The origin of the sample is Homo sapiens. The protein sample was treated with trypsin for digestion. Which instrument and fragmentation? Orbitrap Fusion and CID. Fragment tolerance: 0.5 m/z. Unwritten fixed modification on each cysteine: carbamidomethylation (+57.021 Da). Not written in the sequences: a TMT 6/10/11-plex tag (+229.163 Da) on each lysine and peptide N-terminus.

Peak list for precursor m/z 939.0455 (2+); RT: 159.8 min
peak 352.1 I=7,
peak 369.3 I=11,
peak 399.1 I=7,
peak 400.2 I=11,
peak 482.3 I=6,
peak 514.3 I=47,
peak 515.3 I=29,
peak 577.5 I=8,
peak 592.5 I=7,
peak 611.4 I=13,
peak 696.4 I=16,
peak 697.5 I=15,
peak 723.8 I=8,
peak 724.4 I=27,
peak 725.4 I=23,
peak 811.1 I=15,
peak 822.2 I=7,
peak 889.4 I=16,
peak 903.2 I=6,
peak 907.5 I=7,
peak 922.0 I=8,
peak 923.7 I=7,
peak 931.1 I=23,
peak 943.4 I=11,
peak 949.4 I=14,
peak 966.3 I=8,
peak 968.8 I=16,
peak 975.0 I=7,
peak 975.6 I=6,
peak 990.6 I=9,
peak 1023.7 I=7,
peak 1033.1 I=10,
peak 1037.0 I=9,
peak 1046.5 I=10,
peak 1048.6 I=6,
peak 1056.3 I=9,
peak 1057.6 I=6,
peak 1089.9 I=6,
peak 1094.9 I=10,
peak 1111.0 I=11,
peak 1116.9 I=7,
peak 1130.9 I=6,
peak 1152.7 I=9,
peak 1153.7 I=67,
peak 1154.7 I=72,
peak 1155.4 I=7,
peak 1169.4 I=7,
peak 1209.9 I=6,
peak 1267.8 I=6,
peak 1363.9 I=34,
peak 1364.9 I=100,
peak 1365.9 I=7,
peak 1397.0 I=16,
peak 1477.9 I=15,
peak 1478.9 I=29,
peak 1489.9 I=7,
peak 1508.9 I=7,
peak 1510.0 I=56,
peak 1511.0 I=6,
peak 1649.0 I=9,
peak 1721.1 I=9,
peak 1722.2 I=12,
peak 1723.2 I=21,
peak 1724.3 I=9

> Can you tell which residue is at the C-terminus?
R, arginine.

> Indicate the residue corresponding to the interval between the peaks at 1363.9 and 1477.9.
The step is 114.0; asparagine (N) has residue mass 114.0 and matches it.

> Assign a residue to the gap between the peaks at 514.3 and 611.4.
The peaks are 97.1 apart, matching proline (P) with residue mass 97.1.

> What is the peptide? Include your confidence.
GLNPLPNPSYLLPPR 0.99

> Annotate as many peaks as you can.
| m/z | ion |
|---|---|
| 369.3 | y3 |
| 400.2 | b2 |
| 482.3 | y4 |
| 514.3 | b3 |
| 611.4 | b4 |
| 724.4 | b5 |
| 907.5 | a7 |
| 1153.7 | y10 |
| 1363.9 | y12 |
| 1477.9 | y13 |
| 1508.9 | b12 |

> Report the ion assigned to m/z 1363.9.
m/z 1363.9 is y12: the last 12 residues (PLPNPSYLLPPR), charge 1+.

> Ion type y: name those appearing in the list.
y3, y4, y10, y12 and y13.